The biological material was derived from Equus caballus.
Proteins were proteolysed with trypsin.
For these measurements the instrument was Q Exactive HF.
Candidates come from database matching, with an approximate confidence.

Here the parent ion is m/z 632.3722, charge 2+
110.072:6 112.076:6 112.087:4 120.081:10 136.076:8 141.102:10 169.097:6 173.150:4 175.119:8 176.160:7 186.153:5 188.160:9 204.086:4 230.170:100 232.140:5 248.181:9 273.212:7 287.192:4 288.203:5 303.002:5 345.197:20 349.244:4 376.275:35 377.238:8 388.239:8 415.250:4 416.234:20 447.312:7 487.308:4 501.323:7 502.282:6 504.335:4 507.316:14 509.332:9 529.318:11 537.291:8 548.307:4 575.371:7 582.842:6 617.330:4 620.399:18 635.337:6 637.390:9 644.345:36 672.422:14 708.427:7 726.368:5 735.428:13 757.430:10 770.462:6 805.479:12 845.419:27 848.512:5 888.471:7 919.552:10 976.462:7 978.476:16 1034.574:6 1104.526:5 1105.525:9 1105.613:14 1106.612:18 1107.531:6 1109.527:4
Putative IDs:
1) [+229.1629]-DAIDLMK[+229.1629] - 0.99
Mods: a TMT 6/10/11-plex tag on the N-terminus and a TMT 6/10/11-plex tag on K7; Calculated mass: 1262.7310 Da; Precursor mass error: -0.9 ppm; Backbone bonds with an ion: 6 of 6; Neutral mass: 1262.730 Da; Order not shown by the fragments: none
Peak assignments: cleaved tag (230.170) | b1 (345.197) | y1 (376.275) | a2 (388.239) | b2 (416.234) | a3 (501.323) | y2 (507.316) | b3 (529.318) | y3 (620.399) | b4 (644.345) | y4 (735.428) | b5 (757.430) | y5 (848.512) | b6 (888.471) | y6 (919.552)